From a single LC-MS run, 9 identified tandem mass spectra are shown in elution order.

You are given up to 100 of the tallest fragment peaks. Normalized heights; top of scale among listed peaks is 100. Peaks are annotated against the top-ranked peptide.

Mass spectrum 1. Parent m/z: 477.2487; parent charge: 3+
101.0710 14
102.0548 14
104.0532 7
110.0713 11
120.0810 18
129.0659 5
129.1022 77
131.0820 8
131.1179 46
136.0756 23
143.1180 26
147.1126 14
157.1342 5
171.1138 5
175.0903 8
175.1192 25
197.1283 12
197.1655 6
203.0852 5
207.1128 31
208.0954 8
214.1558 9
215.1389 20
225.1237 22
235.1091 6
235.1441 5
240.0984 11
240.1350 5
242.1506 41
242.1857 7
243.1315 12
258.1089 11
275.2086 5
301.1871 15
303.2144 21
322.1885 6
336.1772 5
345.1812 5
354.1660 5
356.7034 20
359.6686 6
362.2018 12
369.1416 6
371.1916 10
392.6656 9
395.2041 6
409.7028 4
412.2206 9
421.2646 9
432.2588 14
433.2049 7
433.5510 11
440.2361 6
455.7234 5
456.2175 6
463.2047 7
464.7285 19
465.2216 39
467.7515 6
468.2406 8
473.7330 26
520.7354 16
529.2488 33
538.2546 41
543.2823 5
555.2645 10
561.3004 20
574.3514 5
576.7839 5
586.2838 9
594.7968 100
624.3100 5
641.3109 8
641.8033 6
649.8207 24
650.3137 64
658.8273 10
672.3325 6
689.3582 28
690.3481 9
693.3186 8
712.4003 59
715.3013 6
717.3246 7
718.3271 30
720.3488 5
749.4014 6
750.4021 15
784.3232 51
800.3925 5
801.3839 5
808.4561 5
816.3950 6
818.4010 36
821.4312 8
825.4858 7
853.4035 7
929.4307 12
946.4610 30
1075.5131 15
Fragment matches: y(1) +R 175.1192; y(2) +K 303.2144; y(3) +E 432.2588; y(4) +E 561.3004; y(5) +Q 689.3582; y(5)²⁺ 345.1812; y(6) +E 818.4010; y(6)²⁺ 409.7028; y(7) +Q 946.4610; y(7)²⁺ 473.7330; y(8) +E 1075.5131; y(8)²⁺ 538.2546; y(9)²⁺ +L 594.7968; y(10)²⁺ +Q 658.8273; b(2) +LQ 242.1506; y(5)-NH3 672.3325; y(5)-H2O²⁺ 336.1772; y(6)-H2O 800.3925; y(7)-NH3 929.4307; y(7)-H2O²⁺ 464.7285; y(7)-NH3²⁺ 465.2216; y(8)-H2O²⁺ 529.2488; y(9)-NH3²⁺ 586.2838; y(10)-H2O²⁺ 649.8207; y(10)-NH3²⁺ 650.3137; b(2)-NH3 225.1237; a(2) 214.1558; internal EQ-H2O 240.0984; internal EQ 258.1089; internal QLE 371.1916; imm(Q) 101.0710; imm(E) 102.0548
ID: LQLEQEQEEKR
Confidence in the match: high

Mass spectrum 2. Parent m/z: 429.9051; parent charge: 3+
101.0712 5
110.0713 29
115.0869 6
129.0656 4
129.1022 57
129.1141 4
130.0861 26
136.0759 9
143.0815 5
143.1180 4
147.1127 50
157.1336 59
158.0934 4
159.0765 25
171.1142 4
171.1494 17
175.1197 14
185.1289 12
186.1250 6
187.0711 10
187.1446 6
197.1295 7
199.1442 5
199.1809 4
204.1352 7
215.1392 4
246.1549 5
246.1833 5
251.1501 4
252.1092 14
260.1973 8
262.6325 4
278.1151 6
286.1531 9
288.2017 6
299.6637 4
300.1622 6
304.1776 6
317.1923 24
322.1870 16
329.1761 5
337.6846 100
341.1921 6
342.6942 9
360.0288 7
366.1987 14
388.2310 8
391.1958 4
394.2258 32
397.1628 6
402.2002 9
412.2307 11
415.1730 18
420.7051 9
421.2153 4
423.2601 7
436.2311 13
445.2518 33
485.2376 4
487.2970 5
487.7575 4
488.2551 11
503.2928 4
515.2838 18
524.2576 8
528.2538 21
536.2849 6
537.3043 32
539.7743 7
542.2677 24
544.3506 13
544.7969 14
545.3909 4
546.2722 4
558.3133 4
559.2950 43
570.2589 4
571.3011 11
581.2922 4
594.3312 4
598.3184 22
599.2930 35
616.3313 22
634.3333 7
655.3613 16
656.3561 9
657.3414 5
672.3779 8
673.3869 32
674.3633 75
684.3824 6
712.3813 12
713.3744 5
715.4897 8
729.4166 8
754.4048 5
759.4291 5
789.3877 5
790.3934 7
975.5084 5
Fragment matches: y(1) +R 175.1197; y(2) +A 246.1549; y(3) +A 317.1923; y(4) +A 388.2310; y(5) +G 445.2518; y(6) +N 559.2950; y(7) +L 672.3779; b(4) 402.2002; b(5) +I 515.2838; b(6) +T 616.3313; b(7) +L 729.4166; y(1)-NH3 158.0934; y(6)-NH3 542.2677; y(7)-NH3 655.3613; y(12)-H2O²⁺ 571.3011; b(6)-H2O 598.3184; b(6)-H2O²⁺ 299.6637; b(7)-NH3 712.3813; imm(R) 129.1141
ID: KSGEITLNGAAAR
Confidence in the match: high
Probably co-isolated: ALHNYLK, charge 2, m/z 429.75; its peaks: y(1) 147.1127; b(2) 185.1289; y(2) 260.1973; b(3) 322.1870; y(3) 423.2601; b(4) 436.2311; y(4) 537.3043; b(5) 599.2930; y(5) 674.3633

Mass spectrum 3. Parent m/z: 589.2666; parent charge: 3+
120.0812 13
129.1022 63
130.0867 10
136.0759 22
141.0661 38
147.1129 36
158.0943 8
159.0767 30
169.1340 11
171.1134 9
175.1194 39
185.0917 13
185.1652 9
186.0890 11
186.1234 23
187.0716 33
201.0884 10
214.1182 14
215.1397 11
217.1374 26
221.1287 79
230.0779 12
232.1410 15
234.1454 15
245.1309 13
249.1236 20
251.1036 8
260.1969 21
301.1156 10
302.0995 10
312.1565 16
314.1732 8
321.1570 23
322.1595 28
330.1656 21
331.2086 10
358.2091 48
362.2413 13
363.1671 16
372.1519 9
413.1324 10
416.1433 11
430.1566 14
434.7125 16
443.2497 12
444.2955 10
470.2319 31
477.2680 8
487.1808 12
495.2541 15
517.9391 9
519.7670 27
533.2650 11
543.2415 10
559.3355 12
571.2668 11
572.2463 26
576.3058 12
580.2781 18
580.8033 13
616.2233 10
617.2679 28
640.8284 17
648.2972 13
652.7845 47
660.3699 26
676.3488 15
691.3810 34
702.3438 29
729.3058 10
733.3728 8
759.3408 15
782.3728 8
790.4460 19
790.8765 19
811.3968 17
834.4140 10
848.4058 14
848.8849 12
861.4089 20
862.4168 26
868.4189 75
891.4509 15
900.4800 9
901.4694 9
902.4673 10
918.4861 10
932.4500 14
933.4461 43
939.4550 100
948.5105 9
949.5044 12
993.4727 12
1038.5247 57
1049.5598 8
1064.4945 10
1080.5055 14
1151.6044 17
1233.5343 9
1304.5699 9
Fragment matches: y(1) +K 147.1129; y(4) +YGQ 495.2541; y(12) 1233.5343; y(12)²⁺ 617.2679; y(13) +A 1304.5699; y(13)²⁺ 652.7845; y(15)²⁺ +NV 759.3408; b(2) +TF 249.1236; b(3) +N 363.1671; y(1)-H2O 129.1022; y(1)-NH3 130.0867; a(2) 221.1287; imm(F) 120.0812; imm(Y) 136.0759
ID: TFNVAGSGGNHNDYGQK
Confidence in the match: fairly high
Probably co-isolated: ADDNAEIVAGGNYDKSK, charge 3, m/z 589.61; its peaks: b(2) 187.0716; y(2) 234.1454; b(3) 302.0995; y(3) 362.2413; b(4) 416.1433; y(4) 477.2680; b(5) 487.1808; b(6) 616.2233; b(7) 729.3058; y(7) 811.3968; y(8) 868.4189; y(9) 939.4550; y(10) 1038.5247; y(11) 1151.6044

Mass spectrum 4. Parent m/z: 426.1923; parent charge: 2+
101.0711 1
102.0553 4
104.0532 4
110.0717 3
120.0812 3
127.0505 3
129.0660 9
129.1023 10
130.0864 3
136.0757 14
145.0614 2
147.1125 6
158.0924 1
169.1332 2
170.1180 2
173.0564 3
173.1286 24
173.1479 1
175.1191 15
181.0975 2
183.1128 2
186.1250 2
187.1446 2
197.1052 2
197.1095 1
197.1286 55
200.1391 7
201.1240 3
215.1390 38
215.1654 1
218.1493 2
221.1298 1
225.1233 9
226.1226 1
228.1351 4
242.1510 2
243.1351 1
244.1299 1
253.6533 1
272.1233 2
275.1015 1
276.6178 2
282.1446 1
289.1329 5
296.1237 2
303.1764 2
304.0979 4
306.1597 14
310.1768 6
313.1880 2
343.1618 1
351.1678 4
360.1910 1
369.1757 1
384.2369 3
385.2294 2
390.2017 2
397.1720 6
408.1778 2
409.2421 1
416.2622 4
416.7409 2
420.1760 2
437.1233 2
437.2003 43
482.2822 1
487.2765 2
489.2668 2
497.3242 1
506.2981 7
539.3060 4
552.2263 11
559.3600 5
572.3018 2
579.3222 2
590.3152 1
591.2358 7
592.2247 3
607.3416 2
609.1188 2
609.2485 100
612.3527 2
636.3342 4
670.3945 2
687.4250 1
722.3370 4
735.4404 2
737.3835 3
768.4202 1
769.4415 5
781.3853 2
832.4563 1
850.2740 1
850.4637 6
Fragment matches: y(1) +R 175.1191; y(2) +M 306.1597; y(3) +M 437.2003; y(4) +D 552.2263; y(4)²⁺ 276.6178; y(5) +G 609.2485; y(6) +I 722.3370; b(2) +EI 243.1351; y(1)-NH3 158.0924; y(2)-NH3 289.1329; y(3)-NH3 420.1760; y(5)-H2O 591.2358; y(5)-NH3 592.2247; y(5)-H2O²⁺ 296.1237; b(2)-H2O 225.1233; b(3)-H2O 282.1446; b(4)-H2O 397.1720; a(1) 102.0553; a(2) 215.1390; internal GD-CO 145.0614; internal GD 173.0564; internal GDM 304.0979; imm(M) 104.0532
ID: EIGDMMR
Confidence in the match: high
Probably co-isolated: SLNLDKTPVYK, charge 3, m/z 426.57; its peaks: y(1) 147.1125; b(2) 201.1240; y(2) 310.1768; y(3) 409.2421; y(4) 506.2981; y(5) 607.3416; y(6) 735.4404; y(7) 850.4637

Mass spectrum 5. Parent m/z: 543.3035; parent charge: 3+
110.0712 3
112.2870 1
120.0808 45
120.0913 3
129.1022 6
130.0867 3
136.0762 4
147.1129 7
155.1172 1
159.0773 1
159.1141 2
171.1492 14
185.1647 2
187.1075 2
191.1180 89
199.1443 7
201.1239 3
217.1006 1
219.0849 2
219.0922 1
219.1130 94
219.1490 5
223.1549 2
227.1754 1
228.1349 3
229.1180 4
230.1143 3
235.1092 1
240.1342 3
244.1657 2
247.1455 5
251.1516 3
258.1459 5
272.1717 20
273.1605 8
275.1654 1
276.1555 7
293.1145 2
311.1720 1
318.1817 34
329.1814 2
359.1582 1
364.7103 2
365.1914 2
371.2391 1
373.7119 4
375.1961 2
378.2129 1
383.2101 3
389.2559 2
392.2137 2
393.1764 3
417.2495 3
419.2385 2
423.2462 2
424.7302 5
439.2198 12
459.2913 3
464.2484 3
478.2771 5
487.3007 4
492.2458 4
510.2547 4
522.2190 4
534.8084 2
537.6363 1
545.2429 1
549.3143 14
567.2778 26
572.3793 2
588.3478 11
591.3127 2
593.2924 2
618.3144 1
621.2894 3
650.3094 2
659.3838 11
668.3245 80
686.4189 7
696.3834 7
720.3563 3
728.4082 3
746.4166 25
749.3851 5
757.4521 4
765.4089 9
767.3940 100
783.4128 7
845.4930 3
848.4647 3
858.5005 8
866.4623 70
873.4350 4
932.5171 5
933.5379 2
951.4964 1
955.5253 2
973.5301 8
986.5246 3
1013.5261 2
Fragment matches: y(1) +K 147.1129; y(2) +P 244.1657; y(4) +SR 487.3007; y(5) +T 588.3478; y(6) +A 659.3838; y(7) +S 746.4166; y(7)²⁺ 373.7119; y(8) +V 845.4930; y(8)²⁺ 423.2462; y(9) +S 932.5171; b(2) +HL 251.1516; b(3) +N 365.1914; b(4) +L 478.2771; b(5) +A 549.3143; b(6) +F 696.3834; b(7) +S 783.4128; b(7)²⁺ 392.2137; y(1)-H2O 129.1022; y(1)-NH3 130.0867; y(7)-H2O 728.4082; y(7)-H2O²⁺ 364.7103; b(7)-H2O 765.4089; b(7)-H2O²⁺ 383.2101; a(2) 223.1549; internal VSA-H2O 240.1342; internal VSA 258.1459; imm(H) 110.0712; imm(F) 120.0808
ID: HLNLAFSVSATSRPK
Confidence in the match: high
Probably co-isolated: AFVVTGAYEK, charge 2, m/z 542.79; its peaks: b(2) 219.1130; y(2) 276.1555; b(3) 318.1817; b(4) 417.2495; y(3) 439.2198; y(4) 510.2547; y(5) 567.2778; y(6) 668.3245; y(7) 767.3940; y(8) 866.4623; y(9) 1013.5261

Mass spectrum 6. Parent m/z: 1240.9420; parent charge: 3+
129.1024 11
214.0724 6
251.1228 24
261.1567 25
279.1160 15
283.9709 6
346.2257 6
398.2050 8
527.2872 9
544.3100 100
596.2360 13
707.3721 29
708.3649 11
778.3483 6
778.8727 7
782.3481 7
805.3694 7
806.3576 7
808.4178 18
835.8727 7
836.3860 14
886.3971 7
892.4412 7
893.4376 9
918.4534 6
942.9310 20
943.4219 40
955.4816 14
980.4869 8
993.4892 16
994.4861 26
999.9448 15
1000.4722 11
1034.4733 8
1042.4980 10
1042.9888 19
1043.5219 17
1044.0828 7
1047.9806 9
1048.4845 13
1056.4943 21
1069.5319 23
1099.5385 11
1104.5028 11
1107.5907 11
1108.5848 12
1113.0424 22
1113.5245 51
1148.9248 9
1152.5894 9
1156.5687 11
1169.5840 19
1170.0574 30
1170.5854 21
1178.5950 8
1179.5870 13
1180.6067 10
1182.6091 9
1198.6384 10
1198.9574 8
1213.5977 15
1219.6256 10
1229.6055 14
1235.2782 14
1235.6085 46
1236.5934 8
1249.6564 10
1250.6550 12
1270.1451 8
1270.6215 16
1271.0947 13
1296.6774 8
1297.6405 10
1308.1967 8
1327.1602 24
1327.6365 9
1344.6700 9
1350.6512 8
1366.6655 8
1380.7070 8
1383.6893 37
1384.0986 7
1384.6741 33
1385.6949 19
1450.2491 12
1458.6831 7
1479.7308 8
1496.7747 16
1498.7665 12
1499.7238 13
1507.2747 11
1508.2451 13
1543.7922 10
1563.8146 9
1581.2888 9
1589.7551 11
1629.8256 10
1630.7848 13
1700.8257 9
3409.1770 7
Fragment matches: y(2) +NK 261.1567; y(5) +PSV 544.3100; y(6) +Y 707.3721; y(7) +T 808.4178; y(8) +F 955.4816; y(9) +N 1069.5319; y(10) +L 1182.6091; y(11) +N 1296.6774; y(12) +S 1383.6893; y(13) +L 1496.7747; y(24)²⁺ 1385.6949; b(2) +MF 279.1160; b(5) +TTD 596.2360; b(10) 1169.5840; b(14)²⁺ 835.8727; b(16)²⁺ +VD 942.9310; b(17)²⁺ +N 999.9448; b(18)²⁺ +L 1056.4943; b(19)²⁺ +L 1113.0424; y(1)-H2O 129.1024; y(5)-NH3 527.2872; y(12)-NH3 1366.6655; y(13)-NH3 1479.7308; b(7)-H2O 805.3694; b(18)-NH3²⁺ 1047.9806; b(19)-NH3²⁺ 1104.5028; a(2) 251.1228; precursor-NH3³⁺ 1235.2782; internal PSVN 398.2050; b(18)-NH3²⁺ M+1 1048.4845; b(10) M+1 1170.5854; precursor-NH3³⁺ M+1 1235.6085
ID: MFTTDLNKAFDRDDVDNLLLSNLNFTYPSVNK
Confidence in the match: fairly high

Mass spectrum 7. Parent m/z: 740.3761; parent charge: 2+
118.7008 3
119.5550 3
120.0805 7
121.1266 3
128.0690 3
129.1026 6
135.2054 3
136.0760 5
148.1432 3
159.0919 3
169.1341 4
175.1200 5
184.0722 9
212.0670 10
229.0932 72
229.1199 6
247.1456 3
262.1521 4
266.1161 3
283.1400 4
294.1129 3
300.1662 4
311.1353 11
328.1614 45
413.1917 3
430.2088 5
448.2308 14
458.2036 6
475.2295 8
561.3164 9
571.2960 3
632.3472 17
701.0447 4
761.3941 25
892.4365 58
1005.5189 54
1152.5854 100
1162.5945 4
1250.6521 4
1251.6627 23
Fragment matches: y(1) +R 175.1200; y(2) +S 262.1521; y(3) +W 448.2308; y(4) +L 561.3164; y(5) +A 632.3472; y(6) +E 761.3941; y(7) +M 892.4365; y(8) +L 1005.5189; y(9) +F 1152.5854; y(10) +V 1251.6627; b(2) +NN 229.0932; b(3) +V 328.1614; b(4) +F 475.2295; b(2)-NH3 212.0670; b(3)-NH3 311.1353; b(4)-NH3 458.2036; a(3) 300.1662; internal VF 247.1456; imm(F) 120.0805; imm(W) 159.0919
ID: NNVFLMEALWSR
Confidence in the match: high

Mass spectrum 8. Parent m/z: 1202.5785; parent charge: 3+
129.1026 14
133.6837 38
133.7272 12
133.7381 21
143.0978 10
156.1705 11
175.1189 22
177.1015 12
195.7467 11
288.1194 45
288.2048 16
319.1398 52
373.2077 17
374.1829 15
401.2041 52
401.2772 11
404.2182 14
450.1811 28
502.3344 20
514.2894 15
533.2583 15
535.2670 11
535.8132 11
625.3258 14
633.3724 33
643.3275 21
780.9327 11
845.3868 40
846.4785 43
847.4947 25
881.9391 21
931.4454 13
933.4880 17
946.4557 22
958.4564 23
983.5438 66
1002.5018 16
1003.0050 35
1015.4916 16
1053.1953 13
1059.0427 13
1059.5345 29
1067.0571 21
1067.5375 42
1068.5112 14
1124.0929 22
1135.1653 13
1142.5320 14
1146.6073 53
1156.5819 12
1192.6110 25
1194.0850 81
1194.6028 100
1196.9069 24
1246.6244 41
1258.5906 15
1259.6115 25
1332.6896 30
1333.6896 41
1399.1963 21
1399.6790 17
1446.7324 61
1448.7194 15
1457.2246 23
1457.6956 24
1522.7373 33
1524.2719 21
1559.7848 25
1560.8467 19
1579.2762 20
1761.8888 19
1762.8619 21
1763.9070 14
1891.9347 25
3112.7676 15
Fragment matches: y(4) 404.2182; y(5) +E 533.2583; y(12) 1246.6244; y(20)²⁺ 1067.0571; y(26)²⁺ 1399.1963; b(3) +GFN 319.1398; b(4) +M 450.1811; b(23)²⁺ 1259.6115; y(1)-H2O 129.1026; a(2) 177.1015; precursor-NH3³⁺ 1196.9069
ID: GFNMIMDGELDHLPESAFNLKGTIEEAIEAGEK
Confidence in the match: fairly high
Probably co-isolated: TGEILESDINWYHNVMTLLR, charge 2, m/z 1202.60; its peaks: y(1) 175.1189; b(3) 288.1194; y(2) 288.2048; b(4) 401.2041; y(4) 502.3344; b(5) 514.2894; y(8) 983.5438; y(9) 1146.6073; y(10) 1332.6896; y(11) 1446.7324; y(14) 1761.8888

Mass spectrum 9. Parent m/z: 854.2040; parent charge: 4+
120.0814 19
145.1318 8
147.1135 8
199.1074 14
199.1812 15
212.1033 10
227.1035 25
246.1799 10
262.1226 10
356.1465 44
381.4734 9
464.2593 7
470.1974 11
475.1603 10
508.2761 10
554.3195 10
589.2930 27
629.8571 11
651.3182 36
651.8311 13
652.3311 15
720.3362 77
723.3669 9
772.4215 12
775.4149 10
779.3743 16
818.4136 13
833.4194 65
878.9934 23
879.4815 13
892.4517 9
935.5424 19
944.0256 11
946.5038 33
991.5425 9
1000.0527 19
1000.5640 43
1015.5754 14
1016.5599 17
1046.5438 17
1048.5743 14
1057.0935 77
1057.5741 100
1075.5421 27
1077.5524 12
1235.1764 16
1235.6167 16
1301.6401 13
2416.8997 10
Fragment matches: y(1) +K 147.1135; y(2) +V 246.1799; y(5) +NND 589.2930; y(6) +M 720.3362; y(7) +L 833.4194; y(8) +L 946.5038; y(9) +E 1075.5421; y(11) +PE 1301.6401; y(11)²⁺ 651.3182; b(10) 1046.5438; b(12)²⁺ +LV 629.8571; b(17)²⁺ 878.9934; b(18)²⁺ +L 935.5424; b(19)²⁺ +E 1000.0527; b(20)²⁺ +N 1057.0935; b(19)-NH3²⁺ 991.5425; b(20)-NH3²⁺ 1048.5743; a(2) 199.1812; internal PE-CO 199.1074; internal NP 212.1033; internal PE 227.1035; internal PEE 356.1465; internal MNND 475.1603; imm(F) 120.0814
ID: IIDGKESVGFLVAVKEALENPEELLMNNDVK
Confidence in the match: fairly high

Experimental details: The study covers Cellulophaga lytica and Pseudosulfitobacter pseudonitzschiae. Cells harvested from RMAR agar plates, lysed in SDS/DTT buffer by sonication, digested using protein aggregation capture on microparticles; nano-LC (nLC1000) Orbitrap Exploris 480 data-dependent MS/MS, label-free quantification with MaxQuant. Conditions of this sample: material: cells from agar colonies; medium: RMAR agar (1.2% agar). Enzyme: trypsin. MS instrument: Orbitrap Exploris 480 | fragmentation: HCD.